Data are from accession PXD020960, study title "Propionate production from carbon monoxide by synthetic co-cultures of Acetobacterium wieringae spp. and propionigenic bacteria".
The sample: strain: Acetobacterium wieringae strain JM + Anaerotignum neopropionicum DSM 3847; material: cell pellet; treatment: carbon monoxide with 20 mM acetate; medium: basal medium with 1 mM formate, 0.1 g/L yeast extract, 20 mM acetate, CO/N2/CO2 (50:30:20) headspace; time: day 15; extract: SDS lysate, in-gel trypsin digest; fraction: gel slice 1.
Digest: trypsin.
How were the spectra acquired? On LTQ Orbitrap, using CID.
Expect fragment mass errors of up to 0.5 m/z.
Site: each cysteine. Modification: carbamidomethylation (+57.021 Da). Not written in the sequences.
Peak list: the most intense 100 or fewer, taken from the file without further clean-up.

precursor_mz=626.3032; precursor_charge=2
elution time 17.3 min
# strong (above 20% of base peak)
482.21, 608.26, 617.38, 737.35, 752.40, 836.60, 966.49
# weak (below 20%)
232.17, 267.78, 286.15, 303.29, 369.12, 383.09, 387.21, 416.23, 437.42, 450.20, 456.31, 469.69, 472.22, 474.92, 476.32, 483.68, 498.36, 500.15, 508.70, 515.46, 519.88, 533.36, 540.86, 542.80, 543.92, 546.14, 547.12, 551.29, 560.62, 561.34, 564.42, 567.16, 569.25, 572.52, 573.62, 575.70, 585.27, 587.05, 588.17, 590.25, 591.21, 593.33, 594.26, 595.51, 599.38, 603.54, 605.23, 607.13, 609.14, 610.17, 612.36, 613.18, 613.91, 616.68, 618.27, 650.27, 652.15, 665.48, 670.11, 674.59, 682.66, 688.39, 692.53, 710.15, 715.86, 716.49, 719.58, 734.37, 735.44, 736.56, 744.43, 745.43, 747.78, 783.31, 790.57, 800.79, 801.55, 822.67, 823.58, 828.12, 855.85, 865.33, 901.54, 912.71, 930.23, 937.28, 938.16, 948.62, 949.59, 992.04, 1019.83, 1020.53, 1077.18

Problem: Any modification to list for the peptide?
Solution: Yes. Modification list: oxidation on M9.

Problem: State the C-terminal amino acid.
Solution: R = arginine.

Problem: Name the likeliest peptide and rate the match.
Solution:
- DAVTISTNM[Oxidation]AGR (99%)

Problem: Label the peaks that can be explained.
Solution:
232.17	y2
303.29	y3
450.20	y4
564.42	y5
665.48	y6
752.40	y7
865.33	y8
966.49	y9
533.36	y10²⁺
387.21	b4
500.15	b5
688.39	b7
949.59	b9
1020.53	b10
734.37	y7-H2O
369.12	b4-H2O
482.21	b5-H2O
617.38	prec-H2O²⁺

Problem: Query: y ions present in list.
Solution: y2, y3, y4, y5, y6, y7, y8, y9 and y10.

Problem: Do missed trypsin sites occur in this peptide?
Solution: It has none.

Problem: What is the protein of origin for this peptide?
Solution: Protein translocase subunit SecA (secA, A0A1F2PM99, Acetobacterium wieringae), residues 476 to 487.

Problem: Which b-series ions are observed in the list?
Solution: b4, b5, b7, b9 and b10.